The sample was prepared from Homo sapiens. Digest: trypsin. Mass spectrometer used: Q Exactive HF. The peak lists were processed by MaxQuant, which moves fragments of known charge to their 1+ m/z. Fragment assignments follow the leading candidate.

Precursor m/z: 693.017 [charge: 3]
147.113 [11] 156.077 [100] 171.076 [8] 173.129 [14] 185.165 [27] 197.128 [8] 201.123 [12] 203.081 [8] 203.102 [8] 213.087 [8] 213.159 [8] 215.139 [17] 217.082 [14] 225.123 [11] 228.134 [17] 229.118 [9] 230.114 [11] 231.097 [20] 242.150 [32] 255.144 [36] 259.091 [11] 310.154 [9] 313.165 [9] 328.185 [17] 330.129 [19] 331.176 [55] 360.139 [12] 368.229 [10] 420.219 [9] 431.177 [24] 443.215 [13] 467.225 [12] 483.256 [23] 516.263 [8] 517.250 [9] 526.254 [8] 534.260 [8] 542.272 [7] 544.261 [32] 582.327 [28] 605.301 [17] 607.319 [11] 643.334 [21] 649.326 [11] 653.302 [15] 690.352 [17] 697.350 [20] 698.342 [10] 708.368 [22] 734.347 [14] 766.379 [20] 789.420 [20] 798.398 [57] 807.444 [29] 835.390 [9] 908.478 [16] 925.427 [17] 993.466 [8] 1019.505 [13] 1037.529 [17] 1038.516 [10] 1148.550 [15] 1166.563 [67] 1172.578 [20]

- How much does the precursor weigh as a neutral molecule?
  (m/z − 1.00728) × 3 = 2076.029 Da.

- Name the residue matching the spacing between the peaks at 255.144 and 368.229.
  The two peaks differ by 113.085; this matches leucine or isoleucine (L/I), residue mass 113.084.

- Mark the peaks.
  {"y1": 156.077, "y2": 255.144, "y3": 368.229, "y4": 483.256, "y5": 582.327, "y6": 697.350, "y7": 798.398, "b2": 242.150, "b5": 607.319, "b6": 708.368, "b7": 807.444, "b8": 908.478, "b9": 1037.529, "b10": 1166.563, "b2-NH3": 225.123, "b6-H2O": 690.352, "b7-H2O": 789.420, "b9-H2O": 1019.505, "b10-H2O": 1148.550, "int. TV-CO": 173.129, "int. LV-CO": 185.165, "int. IT-H2O": 197.128, "int. TV": 201.123, "int. TE-CO": 203.102, "int. TE-H2O": 213.087, "int. LV": 213.159, "int. IT": 215.139, "int. TD": 217.082, "int. QV": 228.134, "int. VE": 229.118, "int. TE": 231.097, "int. EE": 259.091, "int. VDL": 328.185, "int. DVD": 330.129, "int. TEE": 360.139, "int. TDVD": 431.177, "int. DVDL": 443.215, "int. VEHT": 467.225}

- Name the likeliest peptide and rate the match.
  LQVEHTVTEEITDVDLVH
P(correct): 99%

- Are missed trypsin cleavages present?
  No missed sites.

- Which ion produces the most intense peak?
  Assignment for m/z 156.077: y1, i.e. the last residue (H), charge 1+.

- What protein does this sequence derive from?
  Pyruvate carboxylase, mitochondrial (PC, P11498), residues 329 to 346.